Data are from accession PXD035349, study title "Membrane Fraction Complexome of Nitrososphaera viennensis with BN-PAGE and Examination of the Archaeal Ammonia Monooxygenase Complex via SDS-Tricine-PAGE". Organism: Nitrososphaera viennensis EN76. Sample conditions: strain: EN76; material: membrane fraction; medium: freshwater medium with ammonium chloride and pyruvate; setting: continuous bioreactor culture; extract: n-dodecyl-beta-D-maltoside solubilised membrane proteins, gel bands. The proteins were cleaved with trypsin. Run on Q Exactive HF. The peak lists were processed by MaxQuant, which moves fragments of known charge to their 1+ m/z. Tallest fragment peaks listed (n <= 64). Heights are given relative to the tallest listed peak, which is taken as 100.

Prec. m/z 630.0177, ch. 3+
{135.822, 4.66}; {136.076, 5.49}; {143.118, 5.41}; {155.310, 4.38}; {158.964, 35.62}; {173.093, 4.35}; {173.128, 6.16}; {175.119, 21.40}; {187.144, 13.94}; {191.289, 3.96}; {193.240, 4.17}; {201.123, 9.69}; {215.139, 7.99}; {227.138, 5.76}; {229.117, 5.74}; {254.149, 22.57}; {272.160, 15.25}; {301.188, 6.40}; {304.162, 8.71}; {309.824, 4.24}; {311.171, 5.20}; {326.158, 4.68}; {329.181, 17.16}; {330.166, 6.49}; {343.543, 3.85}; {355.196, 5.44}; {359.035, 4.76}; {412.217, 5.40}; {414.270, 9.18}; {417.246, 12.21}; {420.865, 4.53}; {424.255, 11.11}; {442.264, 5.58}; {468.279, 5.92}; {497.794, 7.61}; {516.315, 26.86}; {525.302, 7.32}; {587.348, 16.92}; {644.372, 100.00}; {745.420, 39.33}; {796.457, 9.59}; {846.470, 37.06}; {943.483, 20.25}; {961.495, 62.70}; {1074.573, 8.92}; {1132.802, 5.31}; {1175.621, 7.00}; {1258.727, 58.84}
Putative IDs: {"GTLGITVATIDTTGAVLER": "99%"}
PTMs: none
Molecular formula: C81H142N22O29
Precursor mass error: -0.0 ppm
Share of listed intensity explained: 74%
Protein match: Putative peptidase M50 (NVIE_006490, A0A060HH13)
Location: 282-300
Fragment assignments: 644.372 = y6, 961.495 = y9, 745.420 = y7, 846.470 = y8, 516.315 = y4, 254.149 = b3-18, 175.119 = y1, 943.483 = y9-18, 329.181 = b4, 587.348 = y5, 272.160 = b3, 187.144 = int. TL-28, 417.246 = y3, 424.255 = b5-18, 201.123 = int. TV, 796.457 = b9-18, 414.270 = a5, 1074.573 = y10, 304.162 = y2, 215.139 = int. TL, 525.302 = b6-18, 1175.621 = y11, 330.166 = int. TID, 301.188 = a4, 173.128 = int. TV-28, 229.117 = int. ID, 442.264 = b5, 311.171 = b4-18, 173.093 = int. AT